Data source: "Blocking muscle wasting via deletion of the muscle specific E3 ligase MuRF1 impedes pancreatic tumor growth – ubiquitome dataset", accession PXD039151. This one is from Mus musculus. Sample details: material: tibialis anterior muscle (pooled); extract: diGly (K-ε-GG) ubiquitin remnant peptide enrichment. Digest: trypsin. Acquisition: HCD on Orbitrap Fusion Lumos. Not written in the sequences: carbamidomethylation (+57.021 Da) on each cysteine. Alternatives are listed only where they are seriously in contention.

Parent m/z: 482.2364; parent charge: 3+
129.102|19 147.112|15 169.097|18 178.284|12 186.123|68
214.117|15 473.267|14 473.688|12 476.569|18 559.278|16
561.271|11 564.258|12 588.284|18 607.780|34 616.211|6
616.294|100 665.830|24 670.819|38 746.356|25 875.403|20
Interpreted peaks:
- y1, 147.112
- y6, 746.356
- y7, 875.403
- y8^2, 559.278
- y9^2, 616.294
- y10^2, 665.830
- b2, 214.117
- y1-H2O, 129.102
- y9-NH3^2, 607.780
- a2, 186.123
- parent-NH3^3, 476.569
ID: NVNK[GG]EHNSNFK
Assignment confidence: near certain, 99%
Modified residues: a diglycine remnant of ubiquitin on K4; Molecular formula: C60H93N21O21; Precursor mass error: +1.3 ppm; Intensity explained: 71%; Backbone bonds with an ion: 6 of 10; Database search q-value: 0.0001; From protein: Beta-sarcoglycan (Sgcb, P82349); Stretches of unproven order: H6-F10